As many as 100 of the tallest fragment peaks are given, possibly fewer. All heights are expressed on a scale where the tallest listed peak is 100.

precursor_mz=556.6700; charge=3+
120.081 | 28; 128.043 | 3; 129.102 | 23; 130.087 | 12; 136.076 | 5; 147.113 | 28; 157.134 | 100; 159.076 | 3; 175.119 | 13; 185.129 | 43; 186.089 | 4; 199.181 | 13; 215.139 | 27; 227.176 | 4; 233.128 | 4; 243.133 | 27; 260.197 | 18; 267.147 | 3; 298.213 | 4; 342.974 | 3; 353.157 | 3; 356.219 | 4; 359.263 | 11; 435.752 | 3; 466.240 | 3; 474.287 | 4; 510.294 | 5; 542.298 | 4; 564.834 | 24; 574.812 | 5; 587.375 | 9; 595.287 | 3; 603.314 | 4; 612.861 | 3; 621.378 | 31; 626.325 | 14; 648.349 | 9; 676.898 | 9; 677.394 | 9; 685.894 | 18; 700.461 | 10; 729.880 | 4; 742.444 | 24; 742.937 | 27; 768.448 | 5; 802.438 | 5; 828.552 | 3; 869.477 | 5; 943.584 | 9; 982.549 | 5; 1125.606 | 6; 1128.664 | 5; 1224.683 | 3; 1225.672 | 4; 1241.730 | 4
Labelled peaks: 157.13 is a2; 185.13 is b2; 621.38 is y11^2; 147.11 is y1; 215.14 is internal LE-CO; 243.13 is internal LE; 742.44 is y13^2; 564.83 is y10^2; 129.10 is y1-H2O; 685.89 is y12^2; 260.20 is y2; 199.18 is internal LL-CO; 130.09 is y1-NH3; 359.26 is y3; 700.46 is y6; 587.38 is y5; 677.39 is y12-NH3^2; 943.58 is y8; 676.90 is y12-H2O^2; 1128.66 is y10; 186.09 is internal GQ; 474.29 is y4; 298.21 is b3; 356.22 is internal LLE; 227.18 is internal LL; 1241.73 is y11; 612.86 is y11-NH3^2; 828.55 is y7
Sequences that fit: {"ALLELGQDKIIDVIK": "99%"}
Molecular formula: C76H134N18O23; Monoisotopic mass: 1666.9869 Da; Precursor mass error: +0.7 ppm; Intensity explained: 73%; Backbone bonds with an ion: 12 of 14; Neutral mass: 1666.988 Da; Order not fixed by the main ion series: A1-L2, G6-Q7

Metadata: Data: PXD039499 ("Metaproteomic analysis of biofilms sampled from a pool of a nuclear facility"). Sample details: organism: biofilm bacterial community (Sphingomonas, Caulobacter, Acidovorax); material: biofilm scraped from pool wall; setting: storage pool for radioactive materials in a nuclear facility. The digestion used trypsin. Measurements were performed with Q Exactive HF as the instrument.